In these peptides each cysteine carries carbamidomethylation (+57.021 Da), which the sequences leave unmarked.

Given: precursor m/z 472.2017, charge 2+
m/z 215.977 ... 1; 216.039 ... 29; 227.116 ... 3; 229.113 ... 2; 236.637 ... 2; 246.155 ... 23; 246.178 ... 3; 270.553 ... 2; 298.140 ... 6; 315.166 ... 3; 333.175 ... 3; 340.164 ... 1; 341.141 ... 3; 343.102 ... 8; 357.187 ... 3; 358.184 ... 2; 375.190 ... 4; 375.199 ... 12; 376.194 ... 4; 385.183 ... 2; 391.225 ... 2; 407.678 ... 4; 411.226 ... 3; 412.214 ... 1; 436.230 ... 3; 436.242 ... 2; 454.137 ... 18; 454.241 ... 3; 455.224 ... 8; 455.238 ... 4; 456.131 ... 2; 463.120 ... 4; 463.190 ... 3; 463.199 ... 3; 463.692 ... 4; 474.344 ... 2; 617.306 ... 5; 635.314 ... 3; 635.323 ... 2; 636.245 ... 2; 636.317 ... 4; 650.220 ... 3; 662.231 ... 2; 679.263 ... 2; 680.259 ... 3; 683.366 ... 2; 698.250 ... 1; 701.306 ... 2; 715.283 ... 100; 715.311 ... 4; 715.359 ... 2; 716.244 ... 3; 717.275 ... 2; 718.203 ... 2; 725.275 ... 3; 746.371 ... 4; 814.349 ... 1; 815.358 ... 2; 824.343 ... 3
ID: EVY[+79.9663]PEAR (prob. 0.90)
Modifications: phosphorylation on Y3
Precursor error: +4.3 ppm
Bonds covered: 4 of 6
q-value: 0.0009
Protein: Histone deacetylase complex subunit SAP18 (SAP18, O00422)
Taxon: Homo sapiens
Observed mass: 942.389 Da
Residues whose order the peaks leave open: Y3-P4, A6-R7
Explained peaks:
246.155	y2
298.140	int PEA
357.187	y3-H2O
375.199	y3
407.678	y6²⁺
454.137	b3-H2O
454.241	y4-H2O
455.224	y4-NH3
463.199	precursor-H2O²⁺
463.692	precursor-NH3²⁺
698.250	b5
715.283	y5
814.349	y6

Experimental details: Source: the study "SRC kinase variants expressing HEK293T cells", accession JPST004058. The sample was obtained from Homo sapiens. Experimental condition: strain: HEK293T; material: cell lysate; extract: TiO2 phosphopeptide enrichment. The proteins were cleaved with trypsin.